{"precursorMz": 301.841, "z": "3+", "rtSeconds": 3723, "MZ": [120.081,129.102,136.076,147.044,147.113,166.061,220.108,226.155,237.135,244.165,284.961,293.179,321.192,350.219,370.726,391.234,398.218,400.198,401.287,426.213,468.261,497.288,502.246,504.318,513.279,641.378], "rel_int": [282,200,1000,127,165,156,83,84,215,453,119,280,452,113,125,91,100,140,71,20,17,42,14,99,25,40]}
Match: YVHLFPK (prob. 99%)
Modifications: none | Molecular formula: C46H66N10O9 | Calculated monoisotopic mass: 902.5014 Da | Explained intensity: 80% | Bonds covered: 6 of 6 | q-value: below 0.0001
Interpreted peaks: imm F 120.081; y1-18 129.102; imm Y 136.076; y1 147.113; y2-18 226.155; VH internal 237.135; y2 244.165; y5^2 321.192; VHL internal 350.219; y6^2 370.726; y3 391.234; HLF internal 398.218; b3 400.198; VHLF internal 497.288; y4 504.318; b4 513.279; y5 641.378

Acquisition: Sample species: Homo sapiens. Sample details: strain: MDA-MB-231; material: cell lysate; extract: RNA pull-down with biotinylated antisense probe, on-bead tryptic digest. Protein cleavage by trypsin. MS/MS on Orbitrap Exploris 480, fragmentation by HCD.